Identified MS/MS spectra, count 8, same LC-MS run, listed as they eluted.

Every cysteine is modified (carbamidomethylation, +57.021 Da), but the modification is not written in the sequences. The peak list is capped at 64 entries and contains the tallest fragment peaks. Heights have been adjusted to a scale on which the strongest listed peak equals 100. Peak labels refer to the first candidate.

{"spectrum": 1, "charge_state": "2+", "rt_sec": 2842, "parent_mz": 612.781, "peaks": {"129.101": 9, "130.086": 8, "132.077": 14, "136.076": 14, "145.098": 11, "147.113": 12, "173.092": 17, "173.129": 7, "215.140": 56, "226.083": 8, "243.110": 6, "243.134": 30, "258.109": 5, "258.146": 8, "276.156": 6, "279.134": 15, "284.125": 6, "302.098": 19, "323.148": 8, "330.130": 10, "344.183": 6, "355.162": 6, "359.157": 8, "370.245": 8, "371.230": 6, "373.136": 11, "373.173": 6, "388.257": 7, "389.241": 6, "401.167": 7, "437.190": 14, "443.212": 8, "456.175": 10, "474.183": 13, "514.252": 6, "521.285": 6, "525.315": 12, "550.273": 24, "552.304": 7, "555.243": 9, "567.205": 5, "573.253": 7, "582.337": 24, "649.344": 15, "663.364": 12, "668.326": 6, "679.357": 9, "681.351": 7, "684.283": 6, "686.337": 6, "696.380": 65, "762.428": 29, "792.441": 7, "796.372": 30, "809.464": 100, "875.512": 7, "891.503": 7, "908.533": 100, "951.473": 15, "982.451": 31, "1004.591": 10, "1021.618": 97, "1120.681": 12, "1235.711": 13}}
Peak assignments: 147.11 is y1 | 276.16 is y2 | 389.24 is y3 | 552.30 is y4 | 681.35 is y5 | 796.37 is y6 | 982.45 is y7 | 243.11 is b2 | 130.09 is y1-17 | 258.15 is y2-18 | 371.23 is y3-18 | 226.08 is b2-17 | 136.08 is immonium Y
Best candidate: NQWDEYIEK
Posterior probability: 90%
Alternatives: none in contention
Modifications: none
Residues the ladder does not order: N1-Q2
Probable co-eluting peptide: IETAADDVLVINGHQIK, 3+, precursor 612.67. Ions: 243.13 is b2 | 344.18 is b3 | 388.26 is y3 | 525.32 is y4 | 582.34 is y5 | 696.38 is y6 | 809.46 is y7 | 908.53 is y8 | 1021.62 is y9 | 1120.68 is y10 | 1235.71 is y11

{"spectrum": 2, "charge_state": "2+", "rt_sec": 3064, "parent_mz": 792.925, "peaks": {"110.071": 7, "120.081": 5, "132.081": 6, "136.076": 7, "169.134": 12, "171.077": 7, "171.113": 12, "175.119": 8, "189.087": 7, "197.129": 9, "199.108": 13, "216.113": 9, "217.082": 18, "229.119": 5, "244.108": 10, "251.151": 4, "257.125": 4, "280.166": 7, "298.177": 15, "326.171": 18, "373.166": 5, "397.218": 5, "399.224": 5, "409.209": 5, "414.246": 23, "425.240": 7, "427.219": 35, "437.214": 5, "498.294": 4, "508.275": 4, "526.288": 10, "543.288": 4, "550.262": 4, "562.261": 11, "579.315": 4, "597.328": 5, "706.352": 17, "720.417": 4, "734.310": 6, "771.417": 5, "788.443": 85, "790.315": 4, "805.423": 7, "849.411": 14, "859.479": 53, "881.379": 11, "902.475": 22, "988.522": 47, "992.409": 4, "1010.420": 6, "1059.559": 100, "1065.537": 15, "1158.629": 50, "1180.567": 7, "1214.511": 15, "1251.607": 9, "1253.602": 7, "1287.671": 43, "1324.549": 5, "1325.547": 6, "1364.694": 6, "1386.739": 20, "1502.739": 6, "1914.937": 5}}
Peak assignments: 175.12 is y1 | 788.44 is y7 | 859.48 is y8 | 988.52 is y9 | 1059.56 is y10 | 1158.63 is y11 | 1287.67 is y12 | 1386.74 is y13 | 199.11 is b2 | 298.18 is b3 | 427.22 is b4 | 526.29 is b5 | 597.33 is b6 | 771.42 is y7-17 | 280.17 is b3-18 | 409.21 is b4-18 | 508.28 is b5-18 | 579.32 is b6-18 | 171.11 is a2 | 399.22 is a4 | 498.29 is a5 | 169.13 is internal-PV-28 | 197.13 is internal-PV | 229.12 is internal-VE | 326.17 is internal-PVE | 425.24 is internal-PVEV | 120.08 is immonium F
Best candidate: TPVEVAEAPGFVVNR
Posterior probability: 99%
Alternatives: none in contention
Modifications: none
Residues the ladder does not order: T1-P2, P9-N14
Probable co-eluting peptide: TDEDPESVHLADYPVYEPAAR, 3+, precursor 792.03. Ions: 217.08 is b2 | 414.25 is y4 | 543.29 is y5 | 706.35 is y6 | 805.42 is y7 | 902.48 is y8 | 1065.54 is y9 | 1180.57 is y10 | 1251.61 is y11 | 1364.69 is y12

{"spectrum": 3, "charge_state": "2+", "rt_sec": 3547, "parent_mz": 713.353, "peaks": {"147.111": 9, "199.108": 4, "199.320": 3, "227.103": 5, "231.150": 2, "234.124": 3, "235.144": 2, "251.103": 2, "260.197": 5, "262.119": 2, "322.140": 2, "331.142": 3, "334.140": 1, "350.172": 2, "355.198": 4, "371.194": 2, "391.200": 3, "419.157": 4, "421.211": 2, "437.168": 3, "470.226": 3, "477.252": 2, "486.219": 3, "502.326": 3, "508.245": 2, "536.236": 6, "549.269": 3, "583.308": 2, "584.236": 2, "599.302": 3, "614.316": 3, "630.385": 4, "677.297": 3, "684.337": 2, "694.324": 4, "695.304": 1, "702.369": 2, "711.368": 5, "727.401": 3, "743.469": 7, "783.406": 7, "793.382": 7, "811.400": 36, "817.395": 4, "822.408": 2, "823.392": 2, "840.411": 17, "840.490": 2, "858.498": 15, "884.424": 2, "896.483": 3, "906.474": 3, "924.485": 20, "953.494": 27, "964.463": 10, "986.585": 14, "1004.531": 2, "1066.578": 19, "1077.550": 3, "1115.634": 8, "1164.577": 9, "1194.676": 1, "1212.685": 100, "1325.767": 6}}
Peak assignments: 702.37 is y5 | 817.40 is y6 | 964.46 is y7 | 1077.55 is y8 | 1164.58 is y9 | 262.12 is b2 | 331.14 is b3-18 | 234.12 is a2
Best candidate: NFSIFDLNHYR
Posterior probability: 90%
Alternatives: none in contention
Modifications: none
Residues the ladder does not order: N1-F2, L7-R11
Probable co-eluting peptide: KFDASYVIPEKDLQEIIK, 3+, precursor 712.73. Ions: 147.11 is y1 | 260.20 is y2 | 391.20 is b3 | 502.33 is y4 | 549.27 is b5 | 630.39 is y5 | 743.47 is y6 | 811.40 is b7 | 858.50 is y7 | 924.49 is b8 | 986.59 is y8 | 1115.63 is y9 | 1212.69 is y10 | 1325.77 is y11

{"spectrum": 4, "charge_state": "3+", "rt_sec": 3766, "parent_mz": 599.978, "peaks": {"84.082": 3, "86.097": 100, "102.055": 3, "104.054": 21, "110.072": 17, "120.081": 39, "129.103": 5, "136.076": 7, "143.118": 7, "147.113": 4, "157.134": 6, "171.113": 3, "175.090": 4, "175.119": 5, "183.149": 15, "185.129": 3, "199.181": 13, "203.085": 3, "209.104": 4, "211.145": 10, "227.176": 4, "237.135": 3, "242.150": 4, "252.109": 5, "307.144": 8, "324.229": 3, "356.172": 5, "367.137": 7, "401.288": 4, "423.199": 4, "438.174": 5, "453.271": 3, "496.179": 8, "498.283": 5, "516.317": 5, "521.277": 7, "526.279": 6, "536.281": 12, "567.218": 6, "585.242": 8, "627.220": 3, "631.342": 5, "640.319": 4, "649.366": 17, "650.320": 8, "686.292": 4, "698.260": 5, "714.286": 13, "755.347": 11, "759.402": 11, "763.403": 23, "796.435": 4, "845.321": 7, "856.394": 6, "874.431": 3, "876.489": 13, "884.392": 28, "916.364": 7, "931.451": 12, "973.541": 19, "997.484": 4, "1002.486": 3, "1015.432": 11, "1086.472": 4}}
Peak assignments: 175.12 is y1 | 401.29 is y3 | 516.32 is y4 | 631.34 is y5 | 759.40 is y7 | 874.43 is y8 | 931.45 is y9 | 1002.49 is y10 | 237.14 is b2 | 423.20 is b4 | 536.28 is b5 | 649.37 is b6 | 796.44 is b7 | 157.13 is internal-AL-28 | 185.13 is internal-AL | 86.10 is immonium L/I | 110.07 is immonium H | 120.08 is immonium F
Best candidate: HVDALLFAGDGADDILR
Posterior probability: 99%
Alternatives: none in contention
Modifications: none
Residues the ladder does not order: H1-V2, D3-A4, G11-A12
Probable co-eluting peptide: ILPLIETLCK, 2+, precursor 600.36. Ions: 147.11 is y1 | 227.18 is b2 | 307.14 is y2 | 324.23 is b3 | 521.28 is y4 | 650.32 is y5 | 763.40 is y6 | 876.49 is y7 | 973.54 is y8

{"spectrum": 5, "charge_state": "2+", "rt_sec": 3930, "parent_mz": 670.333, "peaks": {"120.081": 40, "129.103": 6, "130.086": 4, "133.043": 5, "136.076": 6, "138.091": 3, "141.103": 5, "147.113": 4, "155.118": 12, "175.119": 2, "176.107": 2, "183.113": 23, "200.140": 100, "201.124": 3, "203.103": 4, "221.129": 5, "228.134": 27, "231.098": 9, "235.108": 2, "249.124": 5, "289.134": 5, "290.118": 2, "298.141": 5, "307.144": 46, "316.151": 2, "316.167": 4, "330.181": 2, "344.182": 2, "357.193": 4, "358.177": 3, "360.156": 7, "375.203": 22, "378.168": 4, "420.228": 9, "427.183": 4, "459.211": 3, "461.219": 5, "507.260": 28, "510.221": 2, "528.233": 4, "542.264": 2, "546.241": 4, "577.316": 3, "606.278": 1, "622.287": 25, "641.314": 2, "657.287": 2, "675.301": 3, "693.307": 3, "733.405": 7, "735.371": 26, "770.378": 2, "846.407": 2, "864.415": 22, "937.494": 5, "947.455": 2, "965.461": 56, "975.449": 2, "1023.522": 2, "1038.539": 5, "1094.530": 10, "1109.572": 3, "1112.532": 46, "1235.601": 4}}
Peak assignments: 147.11 is y1 | 307.14 is y2 | 420.23 is y3 | 507.26 is y4 | 622.29 is y5 | 735.37 is y6 | 864.42 is y7 | 965.46 is y8 | 1112.53 is y9 | 228.13 is b2 | 375.20 is b3 | 129.10 is y1-18 | 130.09 is y1-17 | 289.13 is y2-18 | 290.12 is y2-17 | 846.41 is y7-18 | 947.46 is y8-18 | 1094.53 is y9-18 | 357.19 is b3-18 | 358.18 is b3-17 | 200.14 is a2 | 183.11 is internal-SI-18 | 201.12 is internal-SI | 203.10 is internal-TE-28 | 221.13 is internal-FT-28 | 231.10 is internal-TE | 249.12 is internal-FT | 298.14 is internal-LDS-18 | 316.15 is internal-LDS | 344.18 is internal-TEL | 360.16 is internal-FTE-18 | 378.17 is internal-FTE | 459.21 is internal-TELD | 120.08 is immonium F | 133.04 is immonium C(cam)
Best candidate: NLFTELDSICK
Posterior probability: 99%
Alternatives: none in contention
Modifications: only the fixed ones
Residues the ladder does not order: N1-L2

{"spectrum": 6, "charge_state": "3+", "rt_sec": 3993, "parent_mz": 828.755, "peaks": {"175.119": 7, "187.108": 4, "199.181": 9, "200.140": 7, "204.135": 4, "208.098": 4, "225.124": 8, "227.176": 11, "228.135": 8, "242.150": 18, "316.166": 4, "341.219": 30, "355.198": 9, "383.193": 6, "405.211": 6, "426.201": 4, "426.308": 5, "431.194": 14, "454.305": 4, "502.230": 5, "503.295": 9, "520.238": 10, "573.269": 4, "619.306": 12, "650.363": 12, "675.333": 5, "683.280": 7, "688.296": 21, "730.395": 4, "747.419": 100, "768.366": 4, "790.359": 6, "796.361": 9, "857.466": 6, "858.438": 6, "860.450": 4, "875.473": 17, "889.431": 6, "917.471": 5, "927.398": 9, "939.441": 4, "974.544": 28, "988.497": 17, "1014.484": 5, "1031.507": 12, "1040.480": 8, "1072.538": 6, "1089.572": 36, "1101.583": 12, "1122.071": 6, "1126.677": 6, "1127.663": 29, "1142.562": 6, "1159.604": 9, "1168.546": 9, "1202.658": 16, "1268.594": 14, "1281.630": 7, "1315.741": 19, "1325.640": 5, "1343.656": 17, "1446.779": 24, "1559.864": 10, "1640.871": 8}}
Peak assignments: 204.14 is y2 | 405.21 is y4 | 520.24 is y5 | 619.31 is y6 | 860.45 is y8 | 917.47 is y9 | 1031.51 is y10 | 1343.66 is y13 | 227.18 is b2 | 341.22 is b3 | 454.31 is b4 | 187.11 is y2-17 | 502.23 is y5-18 | 1014.48 is y10-17 | 1325.64 is y13-18 | 199.18 is a2 | 426.31 is a4 | 316.17 is internal-PAF | 431.19 is internal-PAFD | 573.27 is internal-PAFDAA
Best candidate: LLNIPAFDAADPSQNGLQVDNSGK
Posterior probability: 90%
Alternatives: none in contention
Modifications: none
Residues the ladder does not order: P5-D11, P12-Q14, L17-Q18, N21-S22, G23-K24
Probable co-eluting peptide: LQTGGTDNHLMLIDVQPFGLTGR, 3+, precursor 828.43. Ions: 175.12 is y1 | 242.15 is b2 | 503.30 is y5 | 650.36 is y6 | 747.42 is y7 | 875.47 is y8 | 974.54 is y9 | 1089.57 is y10 | 1168.55 is b11 | 1202.66 is y11 | 1281.63 is b12 | 1315.74 is y12 | 1446.78 is y13 | 1559.86 is y14

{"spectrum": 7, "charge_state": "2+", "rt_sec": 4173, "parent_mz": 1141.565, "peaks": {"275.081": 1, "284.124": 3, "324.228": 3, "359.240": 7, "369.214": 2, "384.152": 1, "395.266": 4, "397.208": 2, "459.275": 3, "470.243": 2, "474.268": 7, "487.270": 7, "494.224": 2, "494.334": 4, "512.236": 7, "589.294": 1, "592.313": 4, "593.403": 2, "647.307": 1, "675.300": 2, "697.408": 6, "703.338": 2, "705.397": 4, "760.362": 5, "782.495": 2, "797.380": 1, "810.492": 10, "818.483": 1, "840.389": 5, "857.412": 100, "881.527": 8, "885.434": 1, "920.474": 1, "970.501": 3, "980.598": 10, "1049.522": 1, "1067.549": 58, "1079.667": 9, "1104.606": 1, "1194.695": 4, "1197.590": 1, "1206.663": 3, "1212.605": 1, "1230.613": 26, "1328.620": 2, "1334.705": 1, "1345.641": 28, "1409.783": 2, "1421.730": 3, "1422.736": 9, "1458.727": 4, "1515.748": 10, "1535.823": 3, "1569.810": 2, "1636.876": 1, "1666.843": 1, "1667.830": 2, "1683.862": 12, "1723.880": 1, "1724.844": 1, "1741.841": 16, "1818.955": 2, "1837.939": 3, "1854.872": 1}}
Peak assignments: 592.31 is y6 | 705.40 is y7 | 818.48 is y8 | 1104.61 is y11 | 1334.71 is y13 | 1421.73 is y14
Best candidate: TEGSAGGSTISETTNAILGGLSMK
Posterior probability: 90%
Alternatives: none in contention
Modifications: none
Residues the ladder does not order: T1-I10, E12-T13, T14-A16, G19-K24
Probable co-eluting peptide: KMNIPIIAVVDTNCNPEGIDYPIPGNDDAIR, 3+, precursor 1142.24. Ions: 359.24 is y3 | 474.27 is y4 | 487.27 is b4 | 589.29 is y5 | 697.41 is b6 | 703.34 is y6 | 760.36 is y7 | 810.49 is b7 | 857.41 is y8 | 881.53 is b8 | 970.50 is y9 | 980.60 is b9 | 1067.55 is y10 | 1079.67 is b10 | 1194.70 is b11 | 1230.61 is y11 | 1345.64 is y12 | 1409.78 is b13 | 1458.73 is y13 | 1515.75 is y14 | 1569.81 is b14 | 1683.86 is b15 | 1741.84 is y16

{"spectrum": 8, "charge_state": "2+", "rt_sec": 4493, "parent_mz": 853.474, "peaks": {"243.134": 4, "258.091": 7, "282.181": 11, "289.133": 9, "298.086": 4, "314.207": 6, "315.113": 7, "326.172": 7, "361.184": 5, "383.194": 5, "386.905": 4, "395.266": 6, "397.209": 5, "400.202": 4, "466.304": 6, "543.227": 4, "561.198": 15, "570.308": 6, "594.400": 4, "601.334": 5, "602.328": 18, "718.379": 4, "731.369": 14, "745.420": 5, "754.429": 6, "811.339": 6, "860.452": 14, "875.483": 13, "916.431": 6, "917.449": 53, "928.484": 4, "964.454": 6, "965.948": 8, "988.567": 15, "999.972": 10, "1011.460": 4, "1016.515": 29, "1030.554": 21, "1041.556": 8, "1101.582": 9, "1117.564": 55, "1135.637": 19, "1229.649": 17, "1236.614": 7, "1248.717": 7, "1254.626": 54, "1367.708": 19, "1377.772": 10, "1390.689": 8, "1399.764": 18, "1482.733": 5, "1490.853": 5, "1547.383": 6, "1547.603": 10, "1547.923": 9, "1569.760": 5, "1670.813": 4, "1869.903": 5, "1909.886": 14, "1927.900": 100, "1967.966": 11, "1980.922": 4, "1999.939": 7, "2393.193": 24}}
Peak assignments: 875.48 is y8 | 988.57 is y9 | 1135.64 is y10 | 1248.72 is y11 | 1377.77 is y12 | 1490.85 is y13 | 718.38 is b6
Best candidate: SQIELFITQLDIASK
Posterior probability: 90%
Alternatives: none in contention
Modifications: none
Residues the ladder does not order: S1-Q2, T8-K15

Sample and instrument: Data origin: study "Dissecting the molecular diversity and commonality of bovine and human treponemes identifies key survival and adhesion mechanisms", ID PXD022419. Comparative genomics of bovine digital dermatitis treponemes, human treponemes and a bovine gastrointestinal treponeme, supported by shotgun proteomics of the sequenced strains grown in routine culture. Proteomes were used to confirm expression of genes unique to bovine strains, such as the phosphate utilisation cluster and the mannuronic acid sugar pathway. Peptides were produced with trypsin as the protease. Measured on Q Exactive.